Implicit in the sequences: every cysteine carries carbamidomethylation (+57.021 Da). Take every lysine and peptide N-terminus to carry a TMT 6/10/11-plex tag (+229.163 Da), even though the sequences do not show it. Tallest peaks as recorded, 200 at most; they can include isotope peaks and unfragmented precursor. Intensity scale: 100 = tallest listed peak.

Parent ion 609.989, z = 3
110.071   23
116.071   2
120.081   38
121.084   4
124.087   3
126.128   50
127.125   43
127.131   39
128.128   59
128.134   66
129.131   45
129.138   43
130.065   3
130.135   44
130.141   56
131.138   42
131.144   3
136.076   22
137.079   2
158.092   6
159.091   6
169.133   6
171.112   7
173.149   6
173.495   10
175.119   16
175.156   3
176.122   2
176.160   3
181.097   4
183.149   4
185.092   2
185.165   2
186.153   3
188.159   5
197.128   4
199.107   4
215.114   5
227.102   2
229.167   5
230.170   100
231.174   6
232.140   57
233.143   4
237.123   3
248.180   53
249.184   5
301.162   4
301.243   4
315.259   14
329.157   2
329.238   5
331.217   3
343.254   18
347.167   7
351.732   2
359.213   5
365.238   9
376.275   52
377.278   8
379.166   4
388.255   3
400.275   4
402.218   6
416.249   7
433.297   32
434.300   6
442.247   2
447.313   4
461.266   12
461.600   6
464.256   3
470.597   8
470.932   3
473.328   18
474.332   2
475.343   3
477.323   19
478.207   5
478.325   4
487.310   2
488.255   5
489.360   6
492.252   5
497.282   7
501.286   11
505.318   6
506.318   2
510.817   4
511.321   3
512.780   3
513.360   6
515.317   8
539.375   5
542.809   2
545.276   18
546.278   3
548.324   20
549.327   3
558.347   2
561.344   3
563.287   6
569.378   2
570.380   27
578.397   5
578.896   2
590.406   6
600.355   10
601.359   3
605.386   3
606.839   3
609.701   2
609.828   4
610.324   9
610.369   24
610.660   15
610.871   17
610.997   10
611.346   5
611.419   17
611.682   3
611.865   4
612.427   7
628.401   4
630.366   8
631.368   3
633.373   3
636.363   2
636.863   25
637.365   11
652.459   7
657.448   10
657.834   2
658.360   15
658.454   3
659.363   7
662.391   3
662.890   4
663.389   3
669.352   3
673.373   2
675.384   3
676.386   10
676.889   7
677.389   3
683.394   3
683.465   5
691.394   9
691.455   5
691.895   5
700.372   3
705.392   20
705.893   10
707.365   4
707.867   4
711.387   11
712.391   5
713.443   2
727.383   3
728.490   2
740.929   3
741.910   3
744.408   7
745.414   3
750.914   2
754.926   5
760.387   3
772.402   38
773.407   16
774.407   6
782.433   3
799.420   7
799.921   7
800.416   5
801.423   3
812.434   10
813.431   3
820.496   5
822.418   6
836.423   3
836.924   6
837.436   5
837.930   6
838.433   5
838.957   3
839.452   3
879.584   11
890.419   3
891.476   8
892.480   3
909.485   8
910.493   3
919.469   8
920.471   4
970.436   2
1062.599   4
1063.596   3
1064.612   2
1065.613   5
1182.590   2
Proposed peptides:
- EEGLNFPTYDGK	99%
Formula: C77[13C]8H128N16[15N]2O26; Calculated mass: 1826.9456 Da; Explained intensity: 50%; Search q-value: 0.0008; Neutral mass: 1826.945 Da; Specificity: one end was not made by the enzyme; Order taken from the database: none
What each peak is: 376.275 y1, 433.297 y2, 548.324 y3, 711.387 y4, 812.434 y5, 909.485 y6, 359.213 b1, 488.255 b2, 545.276 b3, 658.360 b4, 772.402 b5, 919.469 b6, 891.476 y6-H2O, 331.217 a1, 630.366 a4, 744.408 a5, 120.081 immonium F, 136.076 immonium Y, 230.170 intact tag, 126.128 tag reporter, 127.125 tag reporter, 127.131 tag reporter, 128.128 tag reporter, 128.134 tag reporter, 129.131 tag reporter, 129.138 tag reporter, 130.135 tag reporter, 130.141 tag reporter, 131.138 tag reporter, 131.144 tag reporter, 121.084 immonium F M+1, 137.079 immonium Y M+1, 231.174 intact tag M+1, 377.278 y1 M+1, 434.300 y2 M+1, 546.278 b3 M+1, 549.327 y3 M+1, 631.368 a4 M+1, 659.363 b4 M+1, 712.391 y4 M+1, 745.414 a5 M+1, 773.407 b5 M+1, 774.407 b5 M+2, 813.431 y5 M+1, 892.480 y6-H2O M+1, 910.493 y6 M+1, 920.471 b6 M+1

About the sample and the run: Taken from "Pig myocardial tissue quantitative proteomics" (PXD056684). organism=Sus scrofa domesticus. The sample: strain: Large White; material: myocardial tissue. Enzymatic digestion was performed using trypsin. Instrument used: Orbitrap Fusion. Fragmentation used: HCD.